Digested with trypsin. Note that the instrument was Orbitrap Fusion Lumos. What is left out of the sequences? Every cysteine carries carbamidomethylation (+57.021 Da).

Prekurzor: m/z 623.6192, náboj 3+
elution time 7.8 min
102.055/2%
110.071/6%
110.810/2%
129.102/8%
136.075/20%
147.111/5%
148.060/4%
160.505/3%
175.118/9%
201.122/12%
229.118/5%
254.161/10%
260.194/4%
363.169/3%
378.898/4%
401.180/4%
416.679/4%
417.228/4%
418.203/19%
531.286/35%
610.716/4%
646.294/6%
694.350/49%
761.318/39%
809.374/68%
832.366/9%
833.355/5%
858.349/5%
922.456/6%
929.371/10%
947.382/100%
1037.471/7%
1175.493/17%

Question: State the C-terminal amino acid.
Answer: Residue: arginine (R).

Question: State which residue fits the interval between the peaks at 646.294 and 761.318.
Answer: The spacing comes out at 115.024. That corresponds to aspartate (D), residue mass 115.027.

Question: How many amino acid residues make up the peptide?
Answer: 15 residues long.

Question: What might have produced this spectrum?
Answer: {"RPYNDDADIDYINER": "99%"}

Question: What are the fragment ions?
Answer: 175.118: y1, 418.203: y3, 531.286: y4, 694.350: y5, 809.374: y6, 922.456: y7, 254.161: b2, 417.228: b3, 646.294: b5, 761.318: b6, 832.366: b7, 416.679: b7^2+, 947.382: b8, 1175.493: b10, 401.180: y3-17, 929.371: b8-18, 201.122: int. DI-28, 229.118: int. DI, 102.055: E immonium, 136.075: Y immonium

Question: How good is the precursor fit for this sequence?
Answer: Calculated m/z: 623.6185; error: +1.1 ppm.

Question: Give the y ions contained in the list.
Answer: y1, y3, y4, y5, y6 and y7.

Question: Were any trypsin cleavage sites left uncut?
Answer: Count: 0.

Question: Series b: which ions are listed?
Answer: b2, b3, b5, b6, b7, b8 and b10.